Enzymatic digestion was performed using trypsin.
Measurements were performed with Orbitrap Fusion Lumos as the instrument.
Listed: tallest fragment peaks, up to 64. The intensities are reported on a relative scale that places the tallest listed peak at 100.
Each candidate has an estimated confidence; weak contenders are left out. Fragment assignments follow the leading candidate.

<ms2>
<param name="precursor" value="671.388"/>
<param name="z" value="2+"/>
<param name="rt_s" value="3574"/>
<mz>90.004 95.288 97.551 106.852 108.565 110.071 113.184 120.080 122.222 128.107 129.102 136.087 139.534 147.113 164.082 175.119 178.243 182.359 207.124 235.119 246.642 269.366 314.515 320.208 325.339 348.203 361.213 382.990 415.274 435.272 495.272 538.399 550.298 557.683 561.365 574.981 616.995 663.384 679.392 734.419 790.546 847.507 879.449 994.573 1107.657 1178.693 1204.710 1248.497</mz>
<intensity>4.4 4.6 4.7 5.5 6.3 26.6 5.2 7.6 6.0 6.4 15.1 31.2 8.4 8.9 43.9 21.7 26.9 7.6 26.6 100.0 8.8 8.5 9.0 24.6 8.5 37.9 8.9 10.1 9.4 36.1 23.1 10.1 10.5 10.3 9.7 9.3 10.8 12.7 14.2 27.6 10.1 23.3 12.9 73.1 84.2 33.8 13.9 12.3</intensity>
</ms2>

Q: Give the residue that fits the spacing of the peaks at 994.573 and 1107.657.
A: Gap of 113.084 observed, consistent with residue mass 113.084 for leucine or isoleucine (L/I).

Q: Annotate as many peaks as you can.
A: [(175.119, "y1"), (435.272, "y3"), (550.298, "y4"), (663.384, "y5"), (734.419, "y6"), (847.507, "y7"), (994.573, "y8"), (1107.657, "y9"), (1178.693, "y10"), (164.082, "b1"), (235.119, "b2"), (348.203, "b3"), (495.272, "b4"), (679.392, "b6"), (136.087, "a1"), (207.124, "a2"), (320.208, "a3"), (110.071, "immonium H"), (120.080, "immonium F")]

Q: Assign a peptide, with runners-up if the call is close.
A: (+26)-HAIFLAIDIFR
P(correct): 90%

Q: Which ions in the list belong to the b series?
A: b1, b2, b3, b4 and b6.

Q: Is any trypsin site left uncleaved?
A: Count: 0.

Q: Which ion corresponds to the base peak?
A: m/z 235.119 represents b2, namely the first 2 residues (HA), charge 1+.